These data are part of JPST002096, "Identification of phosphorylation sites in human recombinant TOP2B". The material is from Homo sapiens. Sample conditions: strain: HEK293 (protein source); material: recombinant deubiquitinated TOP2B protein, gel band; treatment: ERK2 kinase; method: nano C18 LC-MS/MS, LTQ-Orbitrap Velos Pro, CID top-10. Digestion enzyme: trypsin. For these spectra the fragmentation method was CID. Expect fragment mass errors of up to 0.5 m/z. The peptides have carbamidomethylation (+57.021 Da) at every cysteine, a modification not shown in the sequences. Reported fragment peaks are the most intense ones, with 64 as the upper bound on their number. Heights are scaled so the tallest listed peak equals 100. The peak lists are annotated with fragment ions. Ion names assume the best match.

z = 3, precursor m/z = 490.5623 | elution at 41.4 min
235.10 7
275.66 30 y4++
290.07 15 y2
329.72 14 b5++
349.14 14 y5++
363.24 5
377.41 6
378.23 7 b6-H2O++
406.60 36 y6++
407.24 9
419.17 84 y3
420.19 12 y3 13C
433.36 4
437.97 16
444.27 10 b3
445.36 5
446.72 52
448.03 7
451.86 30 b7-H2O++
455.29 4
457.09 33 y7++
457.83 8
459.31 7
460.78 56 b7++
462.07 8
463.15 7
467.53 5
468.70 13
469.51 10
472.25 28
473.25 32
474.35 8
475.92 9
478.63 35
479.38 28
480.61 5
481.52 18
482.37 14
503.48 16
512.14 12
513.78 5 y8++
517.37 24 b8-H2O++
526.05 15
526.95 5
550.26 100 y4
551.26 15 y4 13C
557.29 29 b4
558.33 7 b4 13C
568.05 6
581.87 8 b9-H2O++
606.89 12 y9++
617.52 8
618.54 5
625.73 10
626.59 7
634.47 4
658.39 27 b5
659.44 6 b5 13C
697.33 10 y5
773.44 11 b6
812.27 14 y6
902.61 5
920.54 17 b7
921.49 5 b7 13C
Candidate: KEWLTN(+0.98)FMEDR - 0.99
Formula: C65H96N16O21S
Calculated mass: 1468.6657 Da
Matched intensity: 59%
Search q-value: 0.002
Observed mass: 1468.665 Da
Order not fixed by the main ion series: K1-E2, D10-R11